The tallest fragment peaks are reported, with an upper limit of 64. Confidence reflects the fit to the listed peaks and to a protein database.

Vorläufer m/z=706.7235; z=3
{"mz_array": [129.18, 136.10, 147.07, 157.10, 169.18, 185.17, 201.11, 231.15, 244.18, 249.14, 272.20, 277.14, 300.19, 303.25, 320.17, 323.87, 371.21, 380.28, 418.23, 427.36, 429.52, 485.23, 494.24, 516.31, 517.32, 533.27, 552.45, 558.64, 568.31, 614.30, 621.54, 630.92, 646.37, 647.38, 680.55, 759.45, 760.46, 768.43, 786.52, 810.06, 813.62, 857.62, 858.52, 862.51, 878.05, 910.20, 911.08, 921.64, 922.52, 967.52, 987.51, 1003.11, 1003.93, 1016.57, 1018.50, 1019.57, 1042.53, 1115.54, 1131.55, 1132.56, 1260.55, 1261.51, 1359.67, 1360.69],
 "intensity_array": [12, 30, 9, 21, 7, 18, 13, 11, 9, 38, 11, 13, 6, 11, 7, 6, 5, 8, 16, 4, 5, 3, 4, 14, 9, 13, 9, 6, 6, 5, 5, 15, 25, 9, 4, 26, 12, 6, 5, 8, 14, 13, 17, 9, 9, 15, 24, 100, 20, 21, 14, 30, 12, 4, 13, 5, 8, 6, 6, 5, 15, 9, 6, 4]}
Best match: LYSELRAQGIEVLLDDRK
Certainty: 0.99
Theoretical neutral mass: 2117.1481 Da
Cleavages seen: 13 of 17
Residues the ladder does not order: L5-G9
Assignments:
- 147.07: y1
- 303.25: y2
- 418.23: y3
- 533.27: y4
- 646.37: y5
- 323.87: y5^2
- 759.45: y6
- 380.28: y6^2
- 858.52: y7
- 987.51: y8
- 494.24: y8^2
- 813.62: y14^2
- 878.05: y15^2
- 921.64: y16^2
- 1003.11: y17^2
- 277.14: b2
- 1018.50: b9
- 1131.55: b10
- 1260.55: b11
- 630.92: b11^2
- 1359.67: b12
- 680.55: b12^2
- 129.18: y1-H2O
- 516.31: y4-NH3
- 249.14: a2
- 136.10: Imm-Y
- 647.38: y5 13C
- 760.46: y6 13C
- 1019.57: b9 13C
- 1132.56: b10 13C
- 1261.51: b11 13C
- 1360.69: b12 13C

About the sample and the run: For digestion, trypsin was used. Instrument used: Orbitrap Fusion. Fragmentation used: HCD. Fragment m/z values are accurate only to about 0.5.